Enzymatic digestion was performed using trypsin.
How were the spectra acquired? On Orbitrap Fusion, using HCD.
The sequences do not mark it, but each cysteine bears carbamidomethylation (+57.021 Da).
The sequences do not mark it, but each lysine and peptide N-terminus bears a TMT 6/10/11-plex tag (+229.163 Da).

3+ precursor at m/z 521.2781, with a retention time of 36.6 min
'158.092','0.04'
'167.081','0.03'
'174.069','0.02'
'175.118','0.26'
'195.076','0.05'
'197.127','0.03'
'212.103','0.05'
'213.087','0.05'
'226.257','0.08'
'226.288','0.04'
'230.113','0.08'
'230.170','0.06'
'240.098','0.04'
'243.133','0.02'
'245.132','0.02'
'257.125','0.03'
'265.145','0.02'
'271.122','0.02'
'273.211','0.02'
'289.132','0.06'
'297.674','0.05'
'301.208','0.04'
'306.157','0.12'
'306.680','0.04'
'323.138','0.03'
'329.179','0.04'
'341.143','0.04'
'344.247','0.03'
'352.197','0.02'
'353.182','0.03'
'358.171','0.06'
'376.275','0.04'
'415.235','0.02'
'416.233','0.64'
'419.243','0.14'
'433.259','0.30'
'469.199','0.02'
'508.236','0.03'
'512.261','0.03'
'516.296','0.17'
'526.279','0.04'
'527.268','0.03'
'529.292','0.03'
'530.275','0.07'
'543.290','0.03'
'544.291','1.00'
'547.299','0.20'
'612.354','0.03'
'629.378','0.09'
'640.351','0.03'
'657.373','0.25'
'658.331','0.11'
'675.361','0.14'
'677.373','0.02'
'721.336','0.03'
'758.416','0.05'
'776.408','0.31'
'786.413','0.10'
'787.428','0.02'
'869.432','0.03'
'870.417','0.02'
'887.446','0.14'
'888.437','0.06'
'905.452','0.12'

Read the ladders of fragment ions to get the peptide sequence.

Precursor m/z 521.2781, charge 3+, neutral mass 1560.812 Da.

y ions: C-terminus first, starting mass water plus a proton (19.018):
y1 175.118: +156.100 = R
y2 306.157: +131.039 = M
y3 419.243: +113.086 = L/I
y4 547.299: +128.056 = Q
y5 675.361: +128.062 = Q
y6 776.408: +101.047 = T
y7 905.452: +129.044 = E
Step from the last y ion to MH+: 656.37 = an unassigned stretch

b series (read from the N-terminus; start 1.007, a proton):
b1 301.208: +300.201 = A with the terminal +229.16
b2 416.233: +115.025 = D
b3 544.291: +128.058 = Q
b4 657.373: +113.082 = L/I
b5 786.413: +129.040 = E

The match is the peptide ADQIETQQLMR. Its calculated mass is 1560.813 Da. Note that the steps do not separate L from I.

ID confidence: secure, 99%
Ions assigned:
ion	m/z
y1-17	158.092
y1	175.118
int(TQ-18)	212.103
int(TQ)	230.113
cleaved tag	230.170
int(IE)	243.133
int(LM)	245.132
int(QQ)	257.125
a1	273.211
y2-17	289.132
b1	301.208
y2	306.157
int(TQQ)	358.171
b2	416.233
y3	419.243
a3	516.296
b3-18	526.279
b3-17	527.268
y4-18	529.292
y4-17	530.275
b3	544.291
y4	547.299
a4	629.378
b4-17	640.351
b4	657.373
y5-17	658.331
y5	675.361
y6	776.408
b5	786.413
y7-18	887.446
y7	905.452